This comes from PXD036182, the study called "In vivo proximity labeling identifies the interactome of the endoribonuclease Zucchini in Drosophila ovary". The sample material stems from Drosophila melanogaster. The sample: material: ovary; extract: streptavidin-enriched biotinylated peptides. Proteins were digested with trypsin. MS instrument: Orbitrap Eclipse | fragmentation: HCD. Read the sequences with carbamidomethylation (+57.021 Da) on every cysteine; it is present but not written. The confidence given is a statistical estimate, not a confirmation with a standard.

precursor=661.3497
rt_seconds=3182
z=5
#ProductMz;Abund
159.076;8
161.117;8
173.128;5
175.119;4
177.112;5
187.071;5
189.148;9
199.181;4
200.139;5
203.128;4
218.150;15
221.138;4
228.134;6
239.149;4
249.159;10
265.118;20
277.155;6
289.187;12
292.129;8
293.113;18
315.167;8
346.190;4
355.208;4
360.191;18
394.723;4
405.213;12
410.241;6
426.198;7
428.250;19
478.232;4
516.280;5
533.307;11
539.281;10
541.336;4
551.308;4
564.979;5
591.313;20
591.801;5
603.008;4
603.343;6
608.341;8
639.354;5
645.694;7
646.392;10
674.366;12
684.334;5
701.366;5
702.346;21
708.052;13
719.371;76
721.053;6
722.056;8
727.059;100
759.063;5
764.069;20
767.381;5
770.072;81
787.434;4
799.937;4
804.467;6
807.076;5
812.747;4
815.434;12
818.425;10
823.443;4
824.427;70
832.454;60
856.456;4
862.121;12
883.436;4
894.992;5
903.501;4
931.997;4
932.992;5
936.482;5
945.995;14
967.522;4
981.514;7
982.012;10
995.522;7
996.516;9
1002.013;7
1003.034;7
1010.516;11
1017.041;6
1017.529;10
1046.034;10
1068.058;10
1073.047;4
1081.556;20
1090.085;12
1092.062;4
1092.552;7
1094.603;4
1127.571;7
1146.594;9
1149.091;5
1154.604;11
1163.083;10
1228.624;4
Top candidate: DAKIYQIYEGTSQIQRLIISRNMYEAAK
Reliability: 99%
Lower-ranked matches: n/a
Modified residues: none; Chemical formula: C146H236N40O45S; Intensity explained: 63%; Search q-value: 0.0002; Residues whose order the peaks leave open: D1-A2, S12-Q13, Q15-I18, I19-E25, A27-K28
Assigned peaks: a2 at 159.076; b2 at 187.071; y2-H2O at 200.139; y2 at 218.150; int(IY-CO) at 249.159; int(YE-CO) at 265.118; int(IY) at 277.155; y3 at 289.187; int(YQ) at 292.129; int(YE) at 293.113; b3 at 315.167; b6++ at 360.191; int(IYQ) at 405.213; b4-H2O at 410.241; b4 at 428.250; int(KIYQ) at 533.307; y14+++ at 564.979; b5 at 591.313; y10++ at 591.801; y17+++ at 674.366; b6-H2O at 701.366; b6-NH3 at 702.346; y18+++ at 708.052; b6 at 719.371; y19+++ at 727.059; y20+++ at 770.072; b7-NH3 at 815.434; y21+++ at 824.427; b7 at 832.454; y22+++ at 862.121; y15-NH3++ at 894.992; y15++ at 903.501; a8 at 967.522; b8 at 995.522; y19++ at 1090.085; y20++ at 1154.604